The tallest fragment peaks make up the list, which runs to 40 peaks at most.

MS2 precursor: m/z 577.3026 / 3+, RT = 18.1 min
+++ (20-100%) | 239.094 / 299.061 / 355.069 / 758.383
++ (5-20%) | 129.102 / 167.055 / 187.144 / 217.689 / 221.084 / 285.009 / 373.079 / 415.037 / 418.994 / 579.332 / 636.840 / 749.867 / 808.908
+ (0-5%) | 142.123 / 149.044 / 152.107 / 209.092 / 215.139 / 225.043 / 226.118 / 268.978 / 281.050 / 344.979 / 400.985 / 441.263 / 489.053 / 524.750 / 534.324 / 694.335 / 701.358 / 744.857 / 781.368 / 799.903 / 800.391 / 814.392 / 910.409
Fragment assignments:
  579.332 y9^2
  636.840 y10^2 +D
  701.358 y11^2 +E
  758.383 y12^2 +N
  808.908 y13^2 +T
  215.139 b2 +LT
  129.102 y1-18
  749.867 y12-17^2
  799.903 y13-18^2
  800.391 y13-17^2
  187.144 a2
Putative peptide: LTNEDSQNRQLRQK
Probability: 0.90
PTMs: none
Formula: C69H120N26O26
Theoretical neutral mass: 1728.8867 Da
Error: -0.4 ppm
Matched intensity: 26%
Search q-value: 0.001
Protein: Filamin A-interacting protein 1-like (Filip1l, Q6P6L0)
Position in protein: 311-324
Species: Mus musculus
Precursor neutral mass: 1728.886 Da
Residues the ladder does not order: S6-K14

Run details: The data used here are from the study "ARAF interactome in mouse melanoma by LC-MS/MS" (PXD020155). Sample organism: Mus musculus. Recorded for this sample: strain: NRAS-mutated mouse melanoma cells; material: cultured melanoma cells; medium: HAM F-12 with 10% fetal bovine serum; extract: anti-ARAF immunoprecipitation, on-bead tryptic digest. Peptides were produced with trypsin as the protease. The instrument in this experiment was Q Exactive HF-X; ions were fragmented by HCD.